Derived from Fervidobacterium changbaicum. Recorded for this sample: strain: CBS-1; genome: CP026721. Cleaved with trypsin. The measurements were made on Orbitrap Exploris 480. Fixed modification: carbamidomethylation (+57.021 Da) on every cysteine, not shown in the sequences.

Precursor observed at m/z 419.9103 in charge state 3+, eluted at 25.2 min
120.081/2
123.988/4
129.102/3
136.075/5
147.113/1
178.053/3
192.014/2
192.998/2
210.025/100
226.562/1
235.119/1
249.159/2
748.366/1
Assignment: no confident match
Observed mass: 1256.709 Da